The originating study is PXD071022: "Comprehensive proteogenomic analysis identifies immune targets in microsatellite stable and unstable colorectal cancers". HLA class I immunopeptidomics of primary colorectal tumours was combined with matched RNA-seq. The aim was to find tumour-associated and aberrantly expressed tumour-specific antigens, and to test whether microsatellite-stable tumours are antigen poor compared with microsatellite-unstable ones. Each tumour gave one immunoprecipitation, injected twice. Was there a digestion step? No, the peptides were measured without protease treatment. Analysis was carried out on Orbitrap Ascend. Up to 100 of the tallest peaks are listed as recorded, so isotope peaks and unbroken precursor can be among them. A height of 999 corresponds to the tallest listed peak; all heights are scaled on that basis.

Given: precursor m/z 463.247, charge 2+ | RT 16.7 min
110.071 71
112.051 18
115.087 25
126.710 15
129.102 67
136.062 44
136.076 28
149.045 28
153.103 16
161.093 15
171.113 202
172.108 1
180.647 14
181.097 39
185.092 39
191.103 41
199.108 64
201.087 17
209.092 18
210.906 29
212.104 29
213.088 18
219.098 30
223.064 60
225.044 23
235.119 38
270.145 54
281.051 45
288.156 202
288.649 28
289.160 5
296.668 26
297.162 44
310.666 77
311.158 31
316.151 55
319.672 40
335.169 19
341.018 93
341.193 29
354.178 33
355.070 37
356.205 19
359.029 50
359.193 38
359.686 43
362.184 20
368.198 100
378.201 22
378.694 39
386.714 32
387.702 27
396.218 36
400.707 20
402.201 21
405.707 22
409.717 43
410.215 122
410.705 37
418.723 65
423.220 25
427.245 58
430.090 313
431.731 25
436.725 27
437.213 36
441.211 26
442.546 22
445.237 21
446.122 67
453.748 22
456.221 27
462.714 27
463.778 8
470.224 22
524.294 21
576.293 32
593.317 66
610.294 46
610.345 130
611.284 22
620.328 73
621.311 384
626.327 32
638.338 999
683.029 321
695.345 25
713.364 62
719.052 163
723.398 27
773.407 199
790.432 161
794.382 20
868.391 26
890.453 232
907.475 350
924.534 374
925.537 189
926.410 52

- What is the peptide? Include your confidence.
  QARAPNPTA (confident, 99%)

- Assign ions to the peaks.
    172.108 a2
  191.103 y2
  270.145 y3-H2O
  288.156 y3
  289.160 y3 13C
  310.666 b6-H2O²⁺
  311.158 b6-NH3²⁺
  319.672 b6²⁺
  356.205 b3
  359.193 b7-H2O²⁺
  359.686 b7-NH3²⁺
  368.198 b7²⁺
  402.201 y4
  409.717 b8-H2O²⁺
  410.215 b4-NH3
  418.723 b8²⁺
  427.245 b4
  524.294 b5
  610.345 a6
  620.328 b6-H2O
  621.311 b6-NH3
  638.338 b6